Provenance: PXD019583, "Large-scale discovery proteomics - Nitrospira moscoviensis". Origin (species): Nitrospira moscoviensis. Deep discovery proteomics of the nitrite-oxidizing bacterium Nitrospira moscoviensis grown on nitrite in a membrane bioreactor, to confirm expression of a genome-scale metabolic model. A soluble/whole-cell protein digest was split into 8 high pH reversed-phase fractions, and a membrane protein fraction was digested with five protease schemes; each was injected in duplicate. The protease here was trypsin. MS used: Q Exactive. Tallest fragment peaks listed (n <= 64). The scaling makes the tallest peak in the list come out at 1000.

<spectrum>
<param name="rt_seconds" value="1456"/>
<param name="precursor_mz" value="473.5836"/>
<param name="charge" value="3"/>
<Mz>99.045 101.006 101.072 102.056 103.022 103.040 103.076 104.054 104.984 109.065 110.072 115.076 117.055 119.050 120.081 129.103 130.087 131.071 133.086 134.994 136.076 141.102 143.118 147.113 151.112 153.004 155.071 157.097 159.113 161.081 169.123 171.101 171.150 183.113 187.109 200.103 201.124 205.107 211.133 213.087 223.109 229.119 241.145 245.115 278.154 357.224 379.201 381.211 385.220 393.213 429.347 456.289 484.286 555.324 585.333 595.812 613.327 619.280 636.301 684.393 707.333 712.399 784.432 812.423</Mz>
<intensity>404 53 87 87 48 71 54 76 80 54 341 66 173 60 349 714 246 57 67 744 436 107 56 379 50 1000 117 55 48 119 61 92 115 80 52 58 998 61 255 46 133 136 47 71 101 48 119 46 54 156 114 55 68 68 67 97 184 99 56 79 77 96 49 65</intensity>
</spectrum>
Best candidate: DLVREVAQETMK
How sure: very strong
Also possible: none
Modified residues: none; Theoretical neutral mass: 1417.7235 Da; Error: +3.8 ppm; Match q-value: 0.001; Protein match: Pyruvate, phosphate dikinase (ppdK, A0A0K2GF53); Location: 744-755; Protein's organism: Nitrospira moscoviensis; Stretches of unproven order: D1-L2, V3-R4, Q8-E9
Annotated peaks: imm Q at 101.07, imm E at 102.06, imm M at 104.05, y(1)-H2O+ at 129.10, y(1)-NH3+ at 130.09, y(1)+ at 147.11, a(2)+ at 201.12, b(2)+ at 229.12, y(2)+ at 278.15, y(3)+ at 379.20, int(VRE) at 385.22, a(4)+ at 456.29, b(4)+ at 484.29, a(5)+ at 585.33, y(10)++ at 595.81, b(5)+ at 613.33, y(5)-NH3+ at 619.28, y(5)+ at 636.30, y(6)+ at 707.33, b(6)+ at 712.40